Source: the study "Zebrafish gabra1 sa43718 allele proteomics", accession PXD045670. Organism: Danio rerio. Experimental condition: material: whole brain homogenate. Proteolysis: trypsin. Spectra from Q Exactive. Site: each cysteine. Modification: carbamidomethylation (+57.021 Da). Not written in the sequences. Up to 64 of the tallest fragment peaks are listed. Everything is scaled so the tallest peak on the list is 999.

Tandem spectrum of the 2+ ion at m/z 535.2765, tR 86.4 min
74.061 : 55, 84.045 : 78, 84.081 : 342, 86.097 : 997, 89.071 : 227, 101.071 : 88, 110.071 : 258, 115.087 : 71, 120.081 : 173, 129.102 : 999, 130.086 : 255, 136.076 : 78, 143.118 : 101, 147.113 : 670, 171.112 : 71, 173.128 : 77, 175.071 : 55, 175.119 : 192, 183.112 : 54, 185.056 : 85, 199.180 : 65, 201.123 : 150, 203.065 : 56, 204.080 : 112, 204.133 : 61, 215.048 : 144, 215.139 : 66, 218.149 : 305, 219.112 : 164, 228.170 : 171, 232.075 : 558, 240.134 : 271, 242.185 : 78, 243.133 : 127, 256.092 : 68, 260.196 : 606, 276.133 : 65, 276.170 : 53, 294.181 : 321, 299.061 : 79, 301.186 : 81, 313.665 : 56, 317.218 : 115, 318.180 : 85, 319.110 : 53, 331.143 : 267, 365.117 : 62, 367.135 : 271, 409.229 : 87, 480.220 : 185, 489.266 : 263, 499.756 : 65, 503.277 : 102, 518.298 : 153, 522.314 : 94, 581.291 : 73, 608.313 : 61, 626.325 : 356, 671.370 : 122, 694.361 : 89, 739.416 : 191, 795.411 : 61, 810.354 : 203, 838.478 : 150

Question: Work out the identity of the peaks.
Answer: y1 (147.113) | y2 (260.196) | y5 (489.266) | y6 (626.325) | y6++ (313.665) | y8 (838.478) | y9++ (499.756) | b2 (232.075) | b3 (331.143) | b5 (581.291) | b8 (810.354) | y1-H2O (129.102) | y1-NH3 (130.086) | y2-H2O (242.185) | y6-H2O (608.313) | a2 (204.080) | int(HGGD) (367.135) | imm(K-NH3) (84.081) | imm(L/I) (86.097) | imm(H) (110.071)

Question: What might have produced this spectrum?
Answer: ACVIHGGDLK
Estimated confidence: near certain, 99%

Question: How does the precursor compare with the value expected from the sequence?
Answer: Calc. m/z 535.2766, error -0.2 ppm.

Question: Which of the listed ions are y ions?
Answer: y1, y2, y5, y6, y8 and y9.